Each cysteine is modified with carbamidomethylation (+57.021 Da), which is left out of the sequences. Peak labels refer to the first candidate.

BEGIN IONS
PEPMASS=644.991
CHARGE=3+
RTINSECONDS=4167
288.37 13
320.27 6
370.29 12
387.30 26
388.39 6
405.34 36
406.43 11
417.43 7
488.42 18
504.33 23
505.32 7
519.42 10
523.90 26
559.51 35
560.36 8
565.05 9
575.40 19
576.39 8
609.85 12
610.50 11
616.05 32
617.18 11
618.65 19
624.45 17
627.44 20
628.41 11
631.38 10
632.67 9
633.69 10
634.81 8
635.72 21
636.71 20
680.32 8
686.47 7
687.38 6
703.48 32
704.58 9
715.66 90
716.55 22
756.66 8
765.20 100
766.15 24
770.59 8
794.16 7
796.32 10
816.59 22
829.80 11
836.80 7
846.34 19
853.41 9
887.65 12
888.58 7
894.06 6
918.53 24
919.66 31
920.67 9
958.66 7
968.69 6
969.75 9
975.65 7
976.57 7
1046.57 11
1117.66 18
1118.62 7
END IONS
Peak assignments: 405.34 [y3+] | 504.33 [y4+] | 575.40 [y5+] | 288.37 [y5++] | 703.48 [y6+] | 816.59 [y7+] | 887.65 [y8+] | 958.66 [y9+] | 846.34 [y16++] | 631.38 [b6+] | 975.65 [b9+] | 488.42 [b9++] | 1046.57 [b10+] | 523.90 [b10++] | 1117.66 [b11+] | 559.51 [b11++] | 616.05 [b12++] | 715.66 [b14++] | 765.20 [b15++] | 829.80 [b16++] | 894.06 [b17++] | 387.30 [y3-H2O+] | 686.47 [y6-NH3+] | 388.39 [y3-H2O+ iso1] | 406.43 [y3+ iso1] | 505.32 [y4+ iso1] | 576.39 [y5+ iso1] | 704.58 [y6+ iso1] | 888.58 [y8+ iso1] | 1118.62 [b11+ iso1]
First choice: LEETSACLAAALQAVEEK
Chance of being right: 99%
Molecular formula: C81H137N21O31S | Explained intensity: 60% | Bond coverage: 11 of 17 | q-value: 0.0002 | Protein: Caskin-1 (Caskin1, Q6P9K8) | Position in protein: 1372-1389 | Precursor neutral mass: 1931.951 Da | Order taken from the database: L1-E2, E3-A6, C7-A9

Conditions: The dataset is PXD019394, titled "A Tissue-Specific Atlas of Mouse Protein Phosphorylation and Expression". The sample material stems from Mus musculus. Proteins were proteolysed with trypsin. Spectra were recorded on LTQ Orbitrap using CID fragmentation. Fragments were measured at unit resolution, so match them within 0.5 m/z.